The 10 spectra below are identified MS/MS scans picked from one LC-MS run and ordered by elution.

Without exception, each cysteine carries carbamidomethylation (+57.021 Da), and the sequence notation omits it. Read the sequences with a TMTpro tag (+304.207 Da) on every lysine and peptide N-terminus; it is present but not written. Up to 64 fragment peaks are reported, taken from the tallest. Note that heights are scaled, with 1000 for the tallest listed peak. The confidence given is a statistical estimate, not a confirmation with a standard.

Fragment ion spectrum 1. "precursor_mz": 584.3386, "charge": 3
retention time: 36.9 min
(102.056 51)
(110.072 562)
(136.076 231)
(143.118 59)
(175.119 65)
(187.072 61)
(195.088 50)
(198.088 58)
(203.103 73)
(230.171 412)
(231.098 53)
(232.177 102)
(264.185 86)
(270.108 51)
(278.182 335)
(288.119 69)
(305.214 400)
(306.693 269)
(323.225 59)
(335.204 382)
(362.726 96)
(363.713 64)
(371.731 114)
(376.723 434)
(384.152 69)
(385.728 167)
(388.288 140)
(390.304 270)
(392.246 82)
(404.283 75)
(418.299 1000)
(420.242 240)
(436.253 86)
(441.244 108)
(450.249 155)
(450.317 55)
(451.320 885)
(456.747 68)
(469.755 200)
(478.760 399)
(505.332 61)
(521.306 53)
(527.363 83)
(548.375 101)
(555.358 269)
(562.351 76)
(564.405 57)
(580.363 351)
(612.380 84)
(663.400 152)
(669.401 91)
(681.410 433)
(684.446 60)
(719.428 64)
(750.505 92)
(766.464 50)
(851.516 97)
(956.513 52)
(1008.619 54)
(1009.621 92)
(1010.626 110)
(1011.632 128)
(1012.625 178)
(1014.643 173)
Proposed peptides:
  IHGGTEGLTEK isolated at M+1 - 99%
Modifications: only the fixed ones
Observed mass: 1749.994 Da (M+1 peak)
Ions assigned:
102.06,E immonium
110.07,H immonium
187.07,int(EG)
195.09,int(HG)
203.10,int(TE-CO)
231.10,int(TE)
270.11,int(GTE-H2O)
278.18,b2^2
288.12,int(GTE)
305.21,cleaved tag
306.69,b3^2
335.20,b4^2
376.72,b5-H2O^2
385.73,b5^2
390.30,a1
418.30,b1
441.24,b6-H2O^2
450.25,b6^2
451.32,y1
469.76,b7-H2O^2
478.76,b7^2
527.36,a2
555.36,b2
562.35,y2-H2O
580.36,y2
612.38,b3
663.40,y3-H2O
669.40,b4
681.41,y3
851.52,y5
956.51,b7

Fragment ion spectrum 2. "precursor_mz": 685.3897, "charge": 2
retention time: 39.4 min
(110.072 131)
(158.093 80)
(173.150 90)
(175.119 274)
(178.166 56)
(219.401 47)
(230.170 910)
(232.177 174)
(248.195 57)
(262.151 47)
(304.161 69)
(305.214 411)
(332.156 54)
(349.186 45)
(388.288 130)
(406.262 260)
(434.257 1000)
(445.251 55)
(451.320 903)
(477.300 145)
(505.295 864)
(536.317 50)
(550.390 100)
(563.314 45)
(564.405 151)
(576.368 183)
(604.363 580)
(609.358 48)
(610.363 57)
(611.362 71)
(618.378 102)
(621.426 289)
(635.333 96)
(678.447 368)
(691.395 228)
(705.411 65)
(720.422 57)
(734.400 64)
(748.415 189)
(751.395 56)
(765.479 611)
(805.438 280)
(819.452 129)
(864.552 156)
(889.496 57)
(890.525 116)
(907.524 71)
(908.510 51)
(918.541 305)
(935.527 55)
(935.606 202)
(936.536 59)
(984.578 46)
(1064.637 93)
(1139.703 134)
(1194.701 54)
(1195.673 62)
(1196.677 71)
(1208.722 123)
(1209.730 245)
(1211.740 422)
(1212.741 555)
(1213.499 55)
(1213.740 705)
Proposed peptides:
  EALSTTISSR isolated at M+1 - 99%
Modifications: only the fixed ones
Observed mass: 1368.765 Da (M+1 peak)
Ions assigned:
158.09,y1-NH3
175.12,y1
262.15,y2
305.21,cleaved tag
332.16,y3-NH3
349.19,y3
406.26,a1
434.26,b1
477.30,a2
505.30,b2
563.31,y5
618.38,b3
705.41,b4
751.40,y7
889.50,b6-H2O

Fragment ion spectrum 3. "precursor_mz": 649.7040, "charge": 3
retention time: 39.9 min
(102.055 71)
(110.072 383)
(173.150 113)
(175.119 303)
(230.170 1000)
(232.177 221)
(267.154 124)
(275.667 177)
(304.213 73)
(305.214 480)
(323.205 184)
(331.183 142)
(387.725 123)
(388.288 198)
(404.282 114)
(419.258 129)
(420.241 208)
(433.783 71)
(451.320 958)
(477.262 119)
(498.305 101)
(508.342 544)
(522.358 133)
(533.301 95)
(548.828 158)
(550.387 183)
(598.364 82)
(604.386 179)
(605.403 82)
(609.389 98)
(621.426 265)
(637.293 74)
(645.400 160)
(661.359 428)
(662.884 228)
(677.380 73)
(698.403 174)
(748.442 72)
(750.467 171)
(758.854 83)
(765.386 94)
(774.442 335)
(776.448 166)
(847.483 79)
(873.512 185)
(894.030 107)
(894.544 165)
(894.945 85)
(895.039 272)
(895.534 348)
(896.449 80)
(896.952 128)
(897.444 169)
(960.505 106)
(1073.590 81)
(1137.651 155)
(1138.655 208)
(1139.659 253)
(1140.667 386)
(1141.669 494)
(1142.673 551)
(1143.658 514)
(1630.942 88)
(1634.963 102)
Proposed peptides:
  NNQLVLGEEHGK isolated at M+1 - 99%
Modifications: only the fixed ones
Observed mass: 1946.090 Da (M+1 peak)
Ions assigned:
102.06,E immonium
110.07,H immonium
305.21,cleaved tag
323.21,y3^2
387.73,y4^2
419.26,b1
451.32,y1
508.34,y2
533.30,b2
645.40,y3
661.36,b3
698.40,y10-H2O^2
774.44,b4
873.51,b5
960.51,y6
1073.59,y7

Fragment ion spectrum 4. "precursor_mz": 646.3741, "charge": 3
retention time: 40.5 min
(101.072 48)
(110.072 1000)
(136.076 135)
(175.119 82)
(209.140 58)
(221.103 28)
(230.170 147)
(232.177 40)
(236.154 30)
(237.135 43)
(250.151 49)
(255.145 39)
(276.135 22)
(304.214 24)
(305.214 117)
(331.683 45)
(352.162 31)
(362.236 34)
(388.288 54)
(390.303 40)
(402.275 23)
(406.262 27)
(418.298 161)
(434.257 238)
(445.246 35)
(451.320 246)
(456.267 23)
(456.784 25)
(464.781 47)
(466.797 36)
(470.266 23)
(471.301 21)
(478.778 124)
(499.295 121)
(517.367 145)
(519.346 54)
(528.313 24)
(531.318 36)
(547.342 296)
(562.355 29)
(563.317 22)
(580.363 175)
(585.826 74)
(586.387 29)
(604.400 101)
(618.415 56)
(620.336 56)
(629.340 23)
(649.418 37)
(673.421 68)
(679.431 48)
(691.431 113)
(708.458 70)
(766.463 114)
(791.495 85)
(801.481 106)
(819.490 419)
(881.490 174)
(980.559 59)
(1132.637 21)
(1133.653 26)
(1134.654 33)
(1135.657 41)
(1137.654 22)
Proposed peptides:
  LVSSQHVDSVEK isolated at M+1 - 99%
Modifications: only the fixed ones
Observed mass: 1936.100 Da (M+1 peak)
Ions assigned:
101.07,Q immonium
110.07,H immonium
209.14,int(HV-CO)
237.14,int(HV)
305.21,cleaved tag
352.16,int(HVD)
390.30,a1
418.30,b1
451.32,y1
470.27,b6-NH3^2
478.78,b6^2
517.37,b2
528.31,b7^2
562.36,y2-H2O
580.36,y2
585.83,b8^2
586.39,b3-H2O
604.40,b3
620.34,b9-H2O^2
629.34,b9^2
673.42,b4-H2O
679.43,y3
691.43,b4
766.46,y4
791.50,a5
801.48,b5-H2O
819.49,b5
881.49,y5
980.56,y6

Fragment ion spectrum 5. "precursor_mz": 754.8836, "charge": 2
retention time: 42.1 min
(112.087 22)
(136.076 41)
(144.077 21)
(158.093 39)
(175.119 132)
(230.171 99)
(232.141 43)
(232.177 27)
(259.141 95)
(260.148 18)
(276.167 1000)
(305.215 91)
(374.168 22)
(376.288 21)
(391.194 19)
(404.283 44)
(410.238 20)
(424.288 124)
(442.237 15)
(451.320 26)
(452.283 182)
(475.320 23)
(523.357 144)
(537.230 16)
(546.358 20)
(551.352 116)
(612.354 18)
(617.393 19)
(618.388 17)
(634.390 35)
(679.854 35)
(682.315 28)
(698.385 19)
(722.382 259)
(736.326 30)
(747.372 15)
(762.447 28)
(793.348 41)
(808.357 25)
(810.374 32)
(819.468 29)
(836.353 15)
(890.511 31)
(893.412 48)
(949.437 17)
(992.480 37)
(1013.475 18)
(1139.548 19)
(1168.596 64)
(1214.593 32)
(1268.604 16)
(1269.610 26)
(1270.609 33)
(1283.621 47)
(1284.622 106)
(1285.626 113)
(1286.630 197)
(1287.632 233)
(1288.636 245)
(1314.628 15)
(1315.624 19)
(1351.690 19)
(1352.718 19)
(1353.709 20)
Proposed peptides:
  FVM(+15.99)QGAYDTR isolated at M+1 - 99%
Modifications: oxidation on M3
Observed mass: 1507.753 Da (M+1 peak)
Ions assigned:
112.09,R-NH3 immonium
136.08,Y immonium
158.09,y1-NH3
175.12,y1
259.14,y2-NH3
276.17,y2
305.22,cleaved tag
374.17,y3-NH3
391.19,y3
424.29,a1
452.28,b1
523.36,a2
537.23,y4-NH3
551.35,b2
634.39,b3-CH4SO
682.32,y6
698.39,b3
722.38,precursor-CH4SO^2
762.45,b4-CH4SO
793.35,y7-NH3
810.37,y7
819.47,b5-CH4SO
890.51,b6-CH4SO
893.41,y8-CH4SO
992.48,y9-CH4SO
1168.60,b8-CH4SO
1214.59,b8-H2O
1315.62,b9-H2O

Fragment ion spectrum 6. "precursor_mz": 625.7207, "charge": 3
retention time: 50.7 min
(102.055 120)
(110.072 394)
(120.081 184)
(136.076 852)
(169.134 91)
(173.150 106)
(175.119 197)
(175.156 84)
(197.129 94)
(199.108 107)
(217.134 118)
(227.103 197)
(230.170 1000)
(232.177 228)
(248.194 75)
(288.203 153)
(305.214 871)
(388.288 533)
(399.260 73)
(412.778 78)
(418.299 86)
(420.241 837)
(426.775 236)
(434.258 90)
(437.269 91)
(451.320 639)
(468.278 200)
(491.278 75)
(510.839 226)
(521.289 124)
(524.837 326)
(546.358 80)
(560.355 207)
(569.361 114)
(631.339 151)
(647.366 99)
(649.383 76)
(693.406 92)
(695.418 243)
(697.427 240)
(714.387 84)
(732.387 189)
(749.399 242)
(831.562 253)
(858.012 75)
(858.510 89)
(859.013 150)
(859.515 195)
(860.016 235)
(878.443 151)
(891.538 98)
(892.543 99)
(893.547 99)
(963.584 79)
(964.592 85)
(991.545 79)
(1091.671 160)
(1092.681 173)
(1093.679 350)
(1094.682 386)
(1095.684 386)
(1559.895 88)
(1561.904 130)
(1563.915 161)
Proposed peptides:
  DTIDELKK isolated at M+1 - 90%
Modifications: only the fixed ones
Observed mass: 1874.140 Da (M+1 peak)
Ions assigned:
102.06,E immonium
305.21,cleaved tag
420.24,b1
451.32,y1
521.29,b2
749.40,b4
878.44,b5

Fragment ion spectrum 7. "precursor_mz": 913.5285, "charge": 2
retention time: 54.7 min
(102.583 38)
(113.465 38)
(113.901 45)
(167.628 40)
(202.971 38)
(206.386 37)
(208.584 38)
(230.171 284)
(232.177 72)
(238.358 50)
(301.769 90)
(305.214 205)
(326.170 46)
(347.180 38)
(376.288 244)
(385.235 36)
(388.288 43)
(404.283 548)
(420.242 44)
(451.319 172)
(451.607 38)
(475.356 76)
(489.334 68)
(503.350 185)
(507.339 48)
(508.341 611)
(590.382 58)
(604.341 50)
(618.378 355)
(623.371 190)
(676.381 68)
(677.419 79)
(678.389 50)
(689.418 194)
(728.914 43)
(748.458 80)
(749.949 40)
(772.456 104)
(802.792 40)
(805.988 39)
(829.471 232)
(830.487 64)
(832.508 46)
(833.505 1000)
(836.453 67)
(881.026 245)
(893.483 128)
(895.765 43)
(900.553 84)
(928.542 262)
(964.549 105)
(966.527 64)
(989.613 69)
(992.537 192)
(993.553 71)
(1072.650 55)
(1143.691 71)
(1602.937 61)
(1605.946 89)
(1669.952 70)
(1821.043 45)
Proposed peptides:
  VVDAM(+15.99)GVPIDGK isolated at M+1 - 99%
Modifications: oxidation on M5
Observed mass: 1825.042 Da (M+1 peak)
Ions assigned:
305.21,cleaved tag
326.17,int(PID)
376.29,a1
404.28,b1
451.32,y1
475.36,a2
503.35,b2
508.34,y2
590.38,a3
604.34,y9^2
618.38,b3
623.37,y3
689.42,b4
772.46,b5-CH4SO
829.47,b6-CH4SO
833.51,y5
836.45,b5
881.03,precursor-CH4SO^2
893.48,b6
928.54,b7-CH4SO
964.55,a7
989.61,y7
992.54,b7

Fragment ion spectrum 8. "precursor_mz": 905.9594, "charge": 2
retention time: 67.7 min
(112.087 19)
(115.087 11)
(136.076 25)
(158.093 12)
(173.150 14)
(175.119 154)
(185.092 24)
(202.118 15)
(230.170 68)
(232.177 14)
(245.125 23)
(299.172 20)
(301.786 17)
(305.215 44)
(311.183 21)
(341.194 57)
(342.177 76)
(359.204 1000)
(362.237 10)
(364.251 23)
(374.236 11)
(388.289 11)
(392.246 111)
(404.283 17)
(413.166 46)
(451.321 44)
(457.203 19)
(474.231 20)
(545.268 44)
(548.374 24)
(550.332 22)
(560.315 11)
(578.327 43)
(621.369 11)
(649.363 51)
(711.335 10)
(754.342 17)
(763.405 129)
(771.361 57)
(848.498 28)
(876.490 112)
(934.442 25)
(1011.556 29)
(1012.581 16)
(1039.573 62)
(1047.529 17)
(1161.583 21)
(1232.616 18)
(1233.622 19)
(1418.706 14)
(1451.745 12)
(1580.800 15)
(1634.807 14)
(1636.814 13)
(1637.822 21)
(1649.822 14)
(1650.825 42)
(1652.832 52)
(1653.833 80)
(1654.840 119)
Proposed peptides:
  SWANLYPEADPSR isolated at M+1 - 99%
Modifications: only the fixed ones
Observed mass: 1809.904 Da (M+1 peak)
Ions assigned:
112.09,R-NH3 immonium
136.08,Y immonium
158.09,y1-NH3
175.12,y1
185.09,int(PS)
245.13,y2-NH3
299.17,int(ANL)
305.22,cleaved tag
341.19,y3-H2O
342.18,y3-NH3
359.20,y3
364.25,a1
392.25,b1
413.17,int(PEAD)
457.20,y4-NH3
474.23,y4
545.27,y5
550.33,a2
560.32,b2-H2O
578.33,b2
621.37,a3
649.36,b3
754.34,y7-NH3
763.41,b4
771.36,y7
848.50,a5
876.49,b5

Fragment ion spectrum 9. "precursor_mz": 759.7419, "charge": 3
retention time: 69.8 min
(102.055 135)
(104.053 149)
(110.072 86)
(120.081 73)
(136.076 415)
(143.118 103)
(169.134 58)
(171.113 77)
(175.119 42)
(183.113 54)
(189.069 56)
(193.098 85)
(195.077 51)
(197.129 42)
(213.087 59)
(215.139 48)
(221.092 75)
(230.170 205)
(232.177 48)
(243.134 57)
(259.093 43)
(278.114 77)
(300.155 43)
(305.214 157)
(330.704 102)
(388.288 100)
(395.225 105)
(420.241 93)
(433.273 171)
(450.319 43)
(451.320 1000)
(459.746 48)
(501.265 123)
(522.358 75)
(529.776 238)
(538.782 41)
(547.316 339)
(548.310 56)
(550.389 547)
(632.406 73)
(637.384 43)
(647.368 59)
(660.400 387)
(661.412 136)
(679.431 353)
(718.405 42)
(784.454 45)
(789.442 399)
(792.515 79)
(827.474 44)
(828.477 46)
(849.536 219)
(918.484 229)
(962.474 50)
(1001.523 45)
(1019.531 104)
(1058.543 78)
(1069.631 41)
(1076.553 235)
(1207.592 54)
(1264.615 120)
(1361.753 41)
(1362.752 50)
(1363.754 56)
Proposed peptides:
  QNLEETGMGYGLEVK isolated at M+1 - 99%
Modifications: only the fixed ones
Observed mass: 2276.204 Da (M+1 peak)
Ions assigned:
102.06,E immonium
104.05,M immonium
136.08,Y immonium
143.12,int(GL-CO)
171.11,int(GL)
189.07,int(GM)
193.10,int(GY-CO)
215.14,int(LE-CO)
221.09,int(GY)
243.13,int(LE)
259.09,int(EE)
278.11,int(GYG)
300.16,int(GLE)
305.21,cleaved tag
433.27,b1
451.32,y1
547.32,b2
550.39,y2
632.41,a3
660.40,b3
679.43,y3
789.44,b4
792.52,y4
849.54,y5
918.48,b5
1001.52,b6-H2O
1019.53,b6
1058.54,b7-H2O
1076.55,b7
1207.59,b8
1264.62,b9

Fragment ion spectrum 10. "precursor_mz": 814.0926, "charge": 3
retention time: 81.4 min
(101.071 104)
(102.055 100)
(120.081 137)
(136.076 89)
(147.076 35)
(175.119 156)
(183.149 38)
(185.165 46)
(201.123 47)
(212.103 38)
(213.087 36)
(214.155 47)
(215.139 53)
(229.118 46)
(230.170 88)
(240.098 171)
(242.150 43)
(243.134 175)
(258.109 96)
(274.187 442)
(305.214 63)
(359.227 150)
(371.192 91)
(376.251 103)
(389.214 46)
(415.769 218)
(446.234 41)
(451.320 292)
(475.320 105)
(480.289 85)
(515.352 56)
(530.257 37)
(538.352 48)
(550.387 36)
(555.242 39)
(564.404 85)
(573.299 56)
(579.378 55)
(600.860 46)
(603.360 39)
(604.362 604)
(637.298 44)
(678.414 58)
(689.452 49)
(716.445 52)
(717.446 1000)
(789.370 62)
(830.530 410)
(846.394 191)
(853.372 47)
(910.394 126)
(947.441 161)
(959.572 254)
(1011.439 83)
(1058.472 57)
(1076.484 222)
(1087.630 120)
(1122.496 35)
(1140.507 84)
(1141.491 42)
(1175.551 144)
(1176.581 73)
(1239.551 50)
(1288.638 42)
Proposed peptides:
  AVEILEQLVETGSETM(+15.99)DVR isolated at M+1 - 99%
Modifications: oxidation on M16
Observed mass: 2439.256 Da (M+1 peak)
Ions assigned:
101.07,Q immonium
102.06,E immonium
175.12,y1
201.12,int(VE-CO)
214.16,int(QL-CO)
215.14,int(EI-CO)
229.12,int(VE)
240.10,int(EQ-H2O)
242.15,int(QL)
243.13,int(EI)
258.11,int(EQ)
274.19,y2
305.21,cleaved tag
371.19,int(LEQ)
376.25,b1
389.21,y3
475.32,b2
573.30,y5-CH4SO
604.36,b3
637.30,y5
689.45,a4
717.45,b4
789.37,y7-CH4SO
830.53,b5
846.39,y8-CH4SO
853.37,y7
910.39,y8
947.44,y9-CH4SO
959.57,b6
1011.44,y9
1076.48,y10-CH4SO
1087.63,b7
1175.55,y11-CH4SO
1239.55,y11
1288.64,y12-CH4SO

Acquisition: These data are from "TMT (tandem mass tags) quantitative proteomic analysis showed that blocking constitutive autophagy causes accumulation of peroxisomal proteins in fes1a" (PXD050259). The sample was prepared from Arabidopsis thaliana. The study asks how autophagy contributes to acquired thermotolerance in Arabidopsis lacking the HSP70 co-chaperone FES1a. atg7 and atg7 fes1a seedlings were heat-acclimated, exposed to lethal heat stress and allowed to recover for 24 h, with unstressed seedlings as controls, in three biological replicates. Proteomes were compared by TMT quantitative proteomics. Conditions of this sample: material: seedlings; medium: MS solid medium. The proteins were cleaved with trypsin. Instrument: Q Exactive HF; fragmentation: HCD.